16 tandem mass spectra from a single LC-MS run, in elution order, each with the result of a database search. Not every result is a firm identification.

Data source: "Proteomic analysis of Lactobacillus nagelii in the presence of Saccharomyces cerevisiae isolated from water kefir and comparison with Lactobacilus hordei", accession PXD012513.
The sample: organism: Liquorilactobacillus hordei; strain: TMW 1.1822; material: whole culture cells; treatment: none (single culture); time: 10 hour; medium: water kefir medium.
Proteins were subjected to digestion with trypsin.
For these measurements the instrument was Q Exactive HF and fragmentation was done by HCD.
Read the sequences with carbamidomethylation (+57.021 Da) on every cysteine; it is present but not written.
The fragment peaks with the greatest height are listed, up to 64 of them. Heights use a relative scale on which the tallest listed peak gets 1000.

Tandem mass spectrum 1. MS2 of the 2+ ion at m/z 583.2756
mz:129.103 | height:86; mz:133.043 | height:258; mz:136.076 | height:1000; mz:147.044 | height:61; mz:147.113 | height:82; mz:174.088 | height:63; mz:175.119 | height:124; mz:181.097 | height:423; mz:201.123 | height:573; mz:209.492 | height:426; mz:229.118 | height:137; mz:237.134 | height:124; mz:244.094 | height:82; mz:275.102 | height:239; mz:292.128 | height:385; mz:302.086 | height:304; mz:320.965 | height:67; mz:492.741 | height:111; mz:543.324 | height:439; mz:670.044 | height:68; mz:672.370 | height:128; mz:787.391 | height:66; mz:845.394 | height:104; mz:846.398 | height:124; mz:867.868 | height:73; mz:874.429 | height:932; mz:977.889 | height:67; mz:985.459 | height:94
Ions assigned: 136.076 (imm Y), 175.119 (y1), 201.123 (int TV), 275.102 (b2-NH3), 292.128 (b2), 492.741 (y9-H2O²⁺), 543.324 (y5), 672.370 (y6), 787.391 (y7), 874.429 (y8), 985.459 (y9-NH3)
Candidate sequences: {"YQSDEPATVR": "fairly high"}
Taxon: Liquorilactobacillus hordei

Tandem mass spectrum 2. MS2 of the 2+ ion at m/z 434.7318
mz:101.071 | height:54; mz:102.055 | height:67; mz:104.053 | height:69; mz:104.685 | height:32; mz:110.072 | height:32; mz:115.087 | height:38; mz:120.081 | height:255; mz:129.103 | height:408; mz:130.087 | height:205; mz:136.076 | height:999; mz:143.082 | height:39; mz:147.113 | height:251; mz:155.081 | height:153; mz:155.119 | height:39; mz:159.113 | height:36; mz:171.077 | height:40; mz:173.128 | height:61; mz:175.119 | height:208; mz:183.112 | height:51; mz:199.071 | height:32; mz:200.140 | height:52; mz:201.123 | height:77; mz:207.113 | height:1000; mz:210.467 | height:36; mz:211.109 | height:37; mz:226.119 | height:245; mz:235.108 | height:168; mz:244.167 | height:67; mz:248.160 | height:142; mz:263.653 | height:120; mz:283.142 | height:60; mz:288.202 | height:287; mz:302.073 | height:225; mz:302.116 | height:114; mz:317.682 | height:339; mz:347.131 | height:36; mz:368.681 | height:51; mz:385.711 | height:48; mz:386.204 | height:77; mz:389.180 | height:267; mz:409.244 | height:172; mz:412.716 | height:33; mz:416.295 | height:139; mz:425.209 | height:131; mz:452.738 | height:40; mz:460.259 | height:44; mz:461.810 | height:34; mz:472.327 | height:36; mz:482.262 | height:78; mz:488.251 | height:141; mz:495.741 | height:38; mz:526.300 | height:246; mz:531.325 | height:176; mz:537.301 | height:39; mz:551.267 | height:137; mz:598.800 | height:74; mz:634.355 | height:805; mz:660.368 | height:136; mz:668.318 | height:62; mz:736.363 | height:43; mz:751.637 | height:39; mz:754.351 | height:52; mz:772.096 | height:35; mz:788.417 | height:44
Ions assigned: 101.071 (imm Q), 129.103 (y1-H2O), 130.087 (y1-NH3), 136.076 (imm Y), 147.113 (y1), 207.113 (a2), 226.119 (int PQ), 235.108 (b2), 317.682 (y5²⁺), 389.180 (int YPQ), 409.244 (y3), 488.251 (int PQYV), 537.301 (y4), 634.355 (y5)
Candidate sequences: {"AYPQYVK": "low"}

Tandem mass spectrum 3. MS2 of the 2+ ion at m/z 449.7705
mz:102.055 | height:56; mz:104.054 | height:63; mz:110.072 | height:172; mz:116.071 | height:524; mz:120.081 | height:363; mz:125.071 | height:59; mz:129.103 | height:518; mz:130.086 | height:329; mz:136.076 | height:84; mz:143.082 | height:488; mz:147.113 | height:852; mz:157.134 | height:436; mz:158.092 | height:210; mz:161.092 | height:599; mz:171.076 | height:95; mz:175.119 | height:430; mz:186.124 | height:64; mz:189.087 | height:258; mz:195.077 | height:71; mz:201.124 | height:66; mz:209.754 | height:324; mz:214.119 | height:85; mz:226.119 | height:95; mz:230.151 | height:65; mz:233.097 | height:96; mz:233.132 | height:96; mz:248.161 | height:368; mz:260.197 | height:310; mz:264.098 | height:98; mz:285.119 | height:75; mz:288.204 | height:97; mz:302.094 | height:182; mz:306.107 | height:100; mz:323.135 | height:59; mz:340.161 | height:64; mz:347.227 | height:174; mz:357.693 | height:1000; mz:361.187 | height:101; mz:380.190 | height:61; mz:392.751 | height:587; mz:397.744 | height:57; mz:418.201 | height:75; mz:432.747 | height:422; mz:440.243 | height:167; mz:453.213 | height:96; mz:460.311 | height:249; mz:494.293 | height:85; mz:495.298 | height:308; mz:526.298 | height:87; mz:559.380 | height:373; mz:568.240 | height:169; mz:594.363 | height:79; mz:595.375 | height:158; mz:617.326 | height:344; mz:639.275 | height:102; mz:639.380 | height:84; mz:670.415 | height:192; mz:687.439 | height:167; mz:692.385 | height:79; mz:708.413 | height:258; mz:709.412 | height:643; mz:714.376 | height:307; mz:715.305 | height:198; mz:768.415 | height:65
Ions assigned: 129.103 (y1-H2O), 130.086 (y1-NH3), 147.113 (y1), 195.077 (b2-NH3), 260.197 (y2), 323.135 (b3-NH3), 340.161 (b3), 392.751 (y7²⁺), 460.311 (y4), 559.380 (y5), 670.415 (y6-NH3), 687.439 (y6)
Candidate sequences: {"NPQVTVIK": "high"}
Taxon: Liquorilactobacillus hordei

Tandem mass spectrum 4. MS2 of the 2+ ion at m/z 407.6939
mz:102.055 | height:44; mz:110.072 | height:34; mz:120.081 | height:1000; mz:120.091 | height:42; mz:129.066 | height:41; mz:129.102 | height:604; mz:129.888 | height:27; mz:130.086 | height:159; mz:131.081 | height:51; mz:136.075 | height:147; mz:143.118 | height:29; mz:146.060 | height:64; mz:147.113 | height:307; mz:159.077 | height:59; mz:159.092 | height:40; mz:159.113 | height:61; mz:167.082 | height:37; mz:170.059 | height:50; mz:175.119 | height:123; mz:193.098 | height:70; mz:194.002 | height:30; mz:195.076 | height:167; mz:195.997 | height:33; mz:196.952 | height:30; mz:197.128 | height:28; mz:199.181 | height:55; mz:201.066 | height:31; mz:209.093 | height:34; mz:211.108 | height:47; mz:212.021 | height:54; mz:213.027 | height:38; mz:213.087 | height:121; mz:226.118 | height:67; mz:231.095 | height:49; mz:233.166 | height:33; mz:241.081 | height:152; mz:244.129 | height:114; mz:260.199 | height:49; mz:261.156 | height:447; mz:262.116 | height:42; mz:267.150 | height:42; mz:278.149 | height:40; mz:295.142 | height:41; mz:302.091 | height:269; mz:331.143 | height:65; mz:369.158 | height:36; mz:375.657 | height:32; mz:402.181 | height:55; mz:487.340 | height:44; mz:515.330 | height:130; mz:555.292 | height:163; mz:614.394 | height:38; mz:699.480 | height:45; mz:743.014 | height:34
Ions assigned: none
Candidate sequences: not identified

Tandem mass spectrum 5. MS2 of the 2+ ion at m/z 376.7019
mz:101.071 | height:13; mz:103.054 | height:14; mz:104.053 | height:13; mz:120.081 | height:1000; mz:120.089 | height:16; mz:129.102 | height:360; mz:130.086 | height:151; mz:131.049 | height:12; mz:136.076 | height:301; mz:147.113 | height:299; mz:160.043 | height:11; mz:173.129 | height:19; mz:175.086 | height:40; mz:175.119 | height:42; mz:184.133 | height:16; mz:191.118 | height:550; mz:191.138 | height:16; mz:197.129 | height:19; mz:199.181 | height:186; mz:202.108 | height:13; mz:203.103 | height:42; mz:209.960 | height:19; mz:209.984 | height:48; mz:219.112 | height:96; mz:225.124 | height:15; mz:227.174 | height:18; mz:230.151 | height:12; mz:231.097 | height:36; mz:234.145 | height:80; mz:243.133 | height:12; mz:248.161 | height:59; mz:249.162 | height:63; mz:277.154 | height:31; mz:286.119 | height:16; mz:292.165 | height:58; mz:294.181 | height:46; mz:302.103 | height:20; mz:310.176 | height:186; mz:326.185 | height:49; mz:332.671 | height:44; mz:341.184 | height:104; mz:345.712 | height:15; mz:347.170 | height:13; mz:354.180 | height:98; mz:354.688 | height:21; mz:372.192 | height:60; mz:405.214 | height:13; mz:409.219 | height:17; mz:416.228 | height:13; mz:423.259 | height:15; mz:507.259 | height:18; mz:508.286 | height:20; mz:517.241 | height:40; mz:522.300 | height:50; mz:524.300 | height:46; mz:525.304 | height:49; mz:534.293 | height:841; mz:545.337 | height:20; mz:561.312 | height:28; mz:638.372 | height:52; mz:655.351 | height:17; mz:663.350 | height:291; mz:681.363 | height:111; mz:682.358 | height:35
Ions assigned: none
Candidate sequences: no peptide assigned

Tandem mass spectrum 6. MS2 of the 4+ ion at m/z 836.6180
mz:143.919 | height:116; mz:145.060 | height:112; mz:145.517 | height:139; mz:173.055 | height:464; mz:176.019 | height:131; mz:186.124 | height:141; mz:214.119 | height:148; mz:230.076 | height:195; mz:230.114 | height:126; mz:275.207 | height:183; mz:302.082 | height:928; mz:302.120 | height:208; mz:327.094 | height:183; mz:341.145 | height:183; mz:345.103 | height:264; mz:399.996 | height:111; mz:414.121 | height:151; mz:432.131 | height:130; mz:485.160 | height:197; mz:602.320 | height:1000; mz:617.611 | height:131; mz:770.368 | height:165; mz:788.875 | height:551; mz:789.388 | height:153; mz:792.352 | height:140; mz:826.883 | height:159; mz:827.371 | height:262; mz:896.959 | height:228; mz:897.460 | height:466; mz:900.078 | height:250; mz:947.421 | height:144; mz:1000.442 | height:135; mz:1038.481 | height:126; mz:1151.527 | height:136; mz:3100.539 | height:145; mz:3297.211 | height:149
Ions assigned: none
Candidate sequences: no peptide assigned

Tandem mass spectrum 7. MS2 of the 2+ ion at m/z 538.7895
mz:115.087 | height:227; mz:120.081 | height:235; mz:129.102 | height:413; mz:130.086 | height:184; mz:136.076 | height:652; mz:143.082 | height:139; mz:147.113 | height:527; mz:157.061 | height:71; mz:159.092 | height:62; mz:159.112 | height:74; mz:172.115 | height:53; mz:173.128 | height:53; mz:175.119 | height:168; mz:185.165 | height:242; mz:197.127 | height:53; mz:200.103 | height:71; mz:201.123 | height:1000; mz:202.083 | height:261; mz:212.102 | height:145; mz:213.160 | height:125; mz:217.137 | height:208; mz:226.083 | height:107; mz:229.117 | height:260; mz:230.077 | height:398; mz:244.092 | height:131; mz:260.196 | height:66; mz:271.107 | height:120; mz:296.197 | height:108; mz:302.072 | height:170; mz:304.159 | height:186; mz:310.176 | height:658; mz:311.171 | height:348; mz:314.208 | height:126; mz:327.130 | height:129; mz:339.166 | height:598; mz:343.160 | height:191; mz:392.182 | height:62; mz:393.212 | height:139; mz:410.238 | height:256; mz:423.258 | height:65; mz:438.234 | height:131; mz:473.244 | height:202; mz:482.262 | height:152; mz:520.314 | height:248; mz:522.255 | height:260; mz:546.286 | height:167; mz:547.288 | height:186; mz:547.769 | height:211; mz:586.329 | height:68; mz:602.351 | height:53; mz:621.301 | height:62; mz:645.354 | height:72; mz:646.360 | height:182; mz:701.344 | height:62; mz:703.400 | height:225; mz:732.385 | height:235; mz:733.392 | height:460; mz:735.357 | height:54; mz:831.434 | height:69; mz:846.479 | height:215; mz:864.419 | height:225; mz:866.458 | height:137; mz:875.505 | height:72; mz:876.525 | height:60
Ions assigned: 129.102 (y1-H2O), 130.086 (y1-NH3), 136.076 (imm Y), 147.113 (y1), 202.083 (b2), 260.196 (y2), 423.258 (y3), 520.314 (y4), 875.505 (y8)
Candidate sequences: {"NSGNAIPYIK": "fairly high"}
Taxon: Liquorilactobacillus hordei
Likely interfering peptide: NDLSVIEER (2+, m/z 537.77): 175.119 (y1), 230.077 (b2), 304.159 (y2), 343.160 (b3), 546.286 (y4), 645.354 (y5), 732.385 (y6)

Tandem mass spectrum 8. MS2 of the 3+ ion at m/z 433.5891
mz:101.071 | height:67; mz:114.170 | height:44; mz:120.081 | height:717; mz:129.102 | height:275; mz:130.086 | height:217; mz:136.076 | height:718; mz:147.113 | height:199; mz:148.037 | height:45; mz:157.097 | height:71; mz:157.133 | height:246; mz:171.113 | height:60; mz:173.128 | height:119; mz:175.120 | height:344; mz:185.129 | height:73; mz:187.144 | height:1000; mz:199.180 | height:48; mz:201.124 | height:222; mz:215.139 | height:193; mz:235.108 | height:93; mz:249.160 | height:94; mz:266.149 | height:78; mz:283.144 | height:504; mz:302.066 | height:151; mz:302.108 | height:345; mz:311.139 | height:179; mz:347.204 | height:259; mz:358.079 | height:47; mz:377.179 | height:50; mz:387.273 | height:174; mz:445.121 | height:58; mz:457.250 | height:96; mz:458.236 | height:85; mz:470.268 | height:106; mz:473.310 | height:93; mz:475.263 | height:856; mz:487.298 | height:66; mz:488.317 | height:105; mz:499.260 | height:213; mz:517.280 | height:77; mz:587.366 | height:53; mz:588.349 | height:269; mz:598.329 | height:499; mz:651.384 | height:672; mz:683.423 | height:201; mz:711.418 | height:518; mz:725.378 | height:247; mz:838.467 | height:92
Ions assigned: 101.071 (imm Q), 175.120 (y1), 347.204 (y3), 457.250 (y4-H2O), 458.236 (y4-NH3), 470.268 (b4), 475.263 (y4), 588.349 (y5), 598.329 (b5), 683.423 (y6-H2O), 711.418 (b6)
Candidate sequences: {"ARIEQLLQTAR": "high"}
Taxon: Liquorilactobacillus hordei

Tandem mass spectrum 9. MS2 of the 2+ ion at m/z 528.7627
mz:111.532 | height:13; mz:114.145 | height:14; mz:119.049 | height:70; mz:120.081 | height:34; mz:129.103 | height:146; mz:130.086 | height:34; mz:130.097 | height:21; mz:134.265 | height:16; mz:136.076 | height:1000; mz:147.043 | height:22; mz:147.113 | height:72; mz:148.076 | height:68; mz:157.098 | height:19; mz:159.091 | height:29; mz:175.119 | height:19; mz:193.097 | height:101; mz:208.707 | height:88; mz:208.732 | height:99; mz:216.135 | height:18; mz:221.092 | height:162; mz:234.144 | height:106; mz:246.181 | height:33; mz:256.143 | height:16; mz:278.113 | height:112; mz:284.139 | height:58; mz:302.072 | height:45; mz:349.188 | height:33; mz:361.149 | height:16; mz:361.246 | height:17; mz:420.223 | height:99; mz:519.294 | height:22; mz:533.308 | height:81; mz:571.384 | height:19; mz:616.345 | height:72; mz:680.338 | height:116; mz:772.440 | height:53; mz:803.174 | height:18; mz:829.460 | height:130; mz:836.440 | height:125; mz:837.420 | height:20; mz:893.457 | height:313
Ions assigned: 129.103 (y1-H2O), 130.086 (y1-NH3), 136.076 (imm Y), 147.113 (y1), 193.097 (a2), 221.092 (b2), 278.113 (int NY), 680.338 (y5), 836.440 (y6), 893.457 (y7)
Candidate sequences: {"YGRNYQQK": "low"}

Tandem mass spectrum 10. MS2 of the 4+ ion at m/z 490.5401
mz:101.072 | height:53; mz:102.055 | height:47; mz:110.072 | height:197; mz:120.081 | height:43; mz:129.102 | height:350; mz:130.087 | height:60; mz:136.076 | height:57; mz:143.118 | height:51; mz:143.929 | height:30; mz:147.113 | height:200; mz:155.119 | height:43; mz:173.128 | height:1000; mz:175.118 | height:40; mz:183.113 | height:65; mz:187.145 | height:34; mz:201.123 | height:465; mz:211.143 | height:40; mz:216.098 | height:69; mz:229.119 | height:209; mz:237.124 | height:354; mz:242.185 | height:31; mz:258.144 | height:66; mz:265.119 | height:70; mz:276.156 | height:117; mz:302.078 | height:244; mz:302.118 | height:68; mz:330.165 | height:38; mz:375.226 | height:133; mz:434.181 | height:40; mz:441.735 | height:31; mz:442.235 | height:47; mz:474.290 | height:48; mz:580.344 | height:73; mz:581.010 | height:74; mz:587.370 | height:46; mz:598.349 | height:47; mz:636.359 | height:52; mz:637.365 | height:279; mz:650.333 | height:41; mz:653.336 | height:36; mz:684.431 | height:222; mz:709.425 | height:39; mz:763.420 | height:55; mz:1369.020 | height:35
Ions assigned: none
Candidate sequences: no reliable match

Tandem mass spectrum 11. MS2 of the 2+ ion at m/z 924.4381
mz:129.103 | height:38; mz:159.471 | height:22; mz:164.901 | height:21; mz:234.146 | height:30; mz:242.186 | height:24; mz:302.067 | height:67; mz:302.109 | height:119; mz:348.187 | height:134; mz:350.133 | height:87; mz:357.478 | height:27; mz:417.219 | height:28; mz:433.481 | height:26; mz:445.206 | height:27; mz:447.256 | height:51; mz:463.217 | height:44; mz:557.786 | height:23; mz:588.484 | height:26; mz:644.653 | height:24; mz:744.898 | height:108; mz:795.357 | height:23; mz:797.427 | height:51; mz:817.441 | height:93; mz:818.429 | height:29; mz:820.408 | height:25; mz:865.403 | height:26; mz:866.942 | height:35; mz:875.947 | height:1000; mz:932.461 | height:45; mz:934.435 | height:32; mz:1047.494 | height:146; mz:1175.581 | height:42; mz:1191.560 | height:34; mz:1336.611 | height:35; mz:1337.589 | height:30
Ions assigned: none
Candidate sequences: no peptide assigned

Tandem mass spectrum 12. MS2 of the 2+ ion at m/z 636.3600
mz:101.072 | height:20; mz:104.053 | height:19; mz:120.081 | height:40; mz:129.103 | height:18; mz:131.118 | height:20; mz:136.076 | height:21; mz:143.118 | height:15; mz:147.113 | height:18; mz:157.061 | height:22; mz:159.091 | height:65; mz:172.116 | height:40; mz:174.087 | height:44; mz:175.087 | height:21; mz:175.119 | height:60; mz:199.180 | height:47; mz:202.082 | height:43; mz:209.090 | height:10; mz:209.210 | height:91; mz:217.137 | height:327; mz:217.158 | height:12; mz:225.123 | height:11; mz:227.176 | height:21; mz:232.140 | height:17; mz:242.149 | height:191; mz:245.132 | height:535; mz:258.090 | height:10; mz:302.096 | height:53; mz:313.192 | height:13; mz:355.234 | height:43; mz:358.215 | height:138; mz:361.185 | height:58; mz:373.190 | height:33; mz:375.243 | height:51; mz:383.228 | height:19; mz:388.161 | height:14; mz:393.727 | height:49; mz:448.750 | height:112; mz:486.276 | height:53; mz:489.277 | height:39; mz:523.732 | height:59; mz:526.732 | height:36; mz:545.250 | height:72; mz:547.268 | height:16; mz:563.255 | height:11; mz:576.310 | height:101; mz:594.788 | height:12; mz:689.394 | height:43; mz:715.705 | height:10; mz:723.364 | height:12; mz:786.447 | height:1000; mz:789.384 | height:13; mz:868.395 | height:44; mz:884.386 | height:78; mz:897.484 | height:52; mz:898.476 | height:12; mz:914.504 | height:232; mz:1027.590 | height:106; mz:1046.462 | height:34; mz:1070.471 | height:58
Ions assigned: none
Candidate sequences: no reliable match

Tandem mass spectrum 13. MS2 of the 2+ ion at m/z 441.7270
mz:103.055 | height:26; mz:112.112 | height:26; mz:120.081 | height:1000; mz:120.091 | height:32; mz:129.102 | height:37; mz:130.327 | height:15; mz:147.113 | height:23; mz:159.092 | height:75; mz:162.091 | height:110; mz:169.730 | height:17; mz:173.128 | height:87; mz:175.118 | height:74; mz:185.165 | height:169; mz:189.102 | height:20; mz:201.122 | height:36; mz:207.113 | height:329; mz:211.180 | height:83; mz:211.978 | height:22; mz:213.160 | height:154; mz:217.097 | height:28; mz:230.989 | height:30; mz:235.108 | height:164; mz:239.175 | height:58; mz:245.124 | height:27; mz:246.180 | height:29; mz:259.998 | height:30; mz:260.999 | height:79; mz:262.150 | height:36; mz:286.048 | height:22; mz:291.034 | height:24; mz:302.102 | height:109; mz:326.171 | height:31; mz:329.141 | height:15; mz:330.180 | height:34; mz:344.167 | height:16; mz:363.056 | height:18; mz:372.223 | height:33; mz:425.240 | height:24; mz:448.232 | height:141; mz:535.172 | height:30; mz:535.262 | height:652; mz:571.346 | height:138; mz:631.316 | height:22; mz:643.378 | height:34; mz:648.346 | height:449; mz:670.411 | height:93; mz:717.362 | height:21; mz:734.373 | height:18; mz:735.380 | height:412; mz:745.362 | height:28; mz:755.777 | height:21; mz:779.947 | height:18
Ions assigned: 159.092 (imm W), 175.118 (y1), 207.113 (a2), 217.097 (b2-H2O), 235.108 (b2), 245.124 (y2-NH3), 262.150 (y2), 330.180 (b3-H2O), 535.262 (y4), 631.316 (y5-NH3), 648.346 (y5)
Candidate sequences: {"AYLWSSR": "low"}

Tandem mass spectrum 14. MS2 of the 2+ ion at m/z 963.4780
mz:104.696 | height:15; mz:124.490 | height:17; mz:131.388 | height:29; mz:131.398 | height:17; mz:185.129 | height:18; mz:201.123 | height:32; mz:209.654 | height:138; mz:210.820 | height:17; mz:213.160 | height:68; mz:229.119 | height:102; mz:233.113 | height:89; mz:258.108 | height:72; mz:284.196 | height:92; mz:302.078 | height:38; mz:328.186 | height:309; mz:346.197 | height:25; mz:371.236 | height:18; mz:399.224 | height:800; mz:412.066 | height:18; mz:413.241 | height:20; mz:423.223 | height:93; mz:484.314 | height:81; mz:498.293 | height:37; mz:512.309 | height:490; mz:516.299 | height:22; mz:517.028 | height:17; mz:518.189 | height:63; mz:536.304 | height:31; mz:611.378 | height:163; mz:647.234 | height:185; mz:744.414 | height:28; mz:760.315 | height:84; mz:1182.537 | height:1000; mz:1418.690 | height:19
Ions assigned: none
Candidate sequences: unidentified

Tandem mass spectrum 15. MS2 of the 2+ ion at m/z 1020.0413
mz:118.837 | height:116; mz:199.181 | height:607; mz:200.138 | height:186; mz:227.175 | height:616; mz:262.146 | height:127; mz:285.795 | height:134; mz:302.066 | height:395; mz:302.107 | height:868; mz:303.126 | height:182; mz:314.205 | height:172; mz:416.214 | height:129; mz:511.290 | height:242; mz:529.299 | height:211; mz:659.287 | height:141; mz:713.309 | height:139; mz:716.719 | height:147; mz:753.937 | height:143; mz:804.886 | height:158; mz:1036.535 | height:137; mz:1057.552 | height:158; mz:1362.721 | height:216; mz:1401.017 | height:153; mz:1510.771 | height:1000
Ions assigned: 199.181 (a2), 227.175 (b2), 314.205 (b3), 416.214 (int ISSQ), 511.290 (b5-H2O), 529.299 (b5), 1036.535 (y8), 1510.771 (y12)
Candidate sequences: {"IISSQPITYQNYLELEK": "fairly high"}
Taxon: Liquorilactobacillus hordei

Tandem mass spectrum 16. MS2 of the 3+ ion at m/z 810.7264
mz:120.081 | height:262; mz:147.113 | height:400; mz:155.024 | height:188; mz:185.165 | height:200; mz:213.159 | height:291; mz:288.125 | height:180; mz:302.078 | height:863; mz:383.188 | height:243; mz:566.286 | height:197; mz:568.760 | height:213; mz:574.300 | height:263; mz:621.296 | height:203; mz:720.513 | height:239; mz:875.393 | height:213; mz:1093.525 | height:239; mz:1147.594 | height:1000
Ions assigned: 120.081 (imm F), 147.113 (y1), 566.286 (y5), 568.760 (b10²⁺), 574.300 (y10²⁺), 1093.525 (y19²⁺), 1147.594 (y10)
Candidate sequences: {"FPNGNEYDKAFPLLEEAYGQK": "fairly high"}
Taxon: Liquorilactobacillus hordei